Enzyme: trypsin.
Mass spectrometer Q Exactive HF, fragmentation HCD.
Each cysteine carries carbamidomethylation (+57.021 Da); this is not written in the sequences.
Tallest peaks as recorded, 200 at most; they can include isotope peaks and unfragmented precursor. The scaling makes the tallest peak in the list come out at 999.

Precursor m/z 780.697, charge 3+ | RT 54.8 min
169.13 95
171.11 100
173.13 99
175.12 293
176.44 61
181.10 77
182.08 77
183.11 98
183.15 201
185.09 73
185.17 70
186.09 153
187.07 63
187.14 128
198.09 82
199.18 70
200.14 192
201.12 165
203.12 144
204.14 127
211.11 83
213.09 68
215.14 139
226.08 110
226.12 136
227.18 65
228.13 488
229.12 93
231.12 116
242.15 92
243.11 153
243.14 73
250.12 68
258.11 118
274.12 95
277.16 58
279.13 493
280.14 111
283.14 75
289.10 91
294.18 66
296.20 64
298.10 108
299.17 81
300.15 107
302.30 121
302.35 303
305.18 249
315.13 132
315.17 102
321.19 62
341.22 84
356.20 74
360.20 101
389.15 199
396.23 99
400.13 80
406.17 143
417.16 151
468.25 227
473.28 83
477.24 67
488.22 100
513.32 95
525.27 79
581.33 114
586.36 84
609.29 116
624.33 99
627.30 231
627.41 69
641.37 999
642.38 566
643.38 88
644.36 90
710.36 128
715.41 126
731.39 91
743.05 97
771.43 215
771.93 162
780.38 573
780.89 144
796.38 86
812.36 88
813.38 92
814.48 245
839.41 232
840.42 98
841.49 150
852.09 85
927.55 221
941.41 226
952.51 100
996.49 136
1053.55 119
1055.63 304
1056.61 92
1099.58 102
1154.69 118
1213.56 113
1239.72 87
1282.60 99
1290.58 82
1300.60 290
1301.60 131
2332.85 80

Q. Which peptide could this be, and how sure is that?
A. QCQPIGQEVSCTLEELYTGK (prob. 0.98)

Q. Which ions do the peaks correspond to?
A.
* 204.14 = y2
* 305.18 = y3
* 468.25 = y4
* 581.33 = y5
* 710.36 = y6
* 839.41 = y7
* 952.51 = y8
* 1053.55 = y9
* 1213.56 = y10
* 1300.60 = y11
* 289.10 = b2
* 417.16 = b3
* 627.30 = b5
* 812.36 = b7
* 941.41 = b8
* 1282.60 = y11-H2O
* 400.13 = b3-NH3
* 609.29 = b5-H2O
* 299.17 = internal IGQ
* 315.13 = internal GQE
* 396.23 = internal QPIG
* 525.27 = internal PIGQE
* 624.33 = internal PIGQEV
* 840.42 = y7 13C
* 1301.60 = y11 13C

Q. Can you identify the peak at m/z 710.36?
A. m/z: 710.36 | Ion: y6 | Description: the last 6 residues (ELYTGK), charge 1+

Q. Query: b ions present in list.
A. b2, b3, b5, b7 and b8.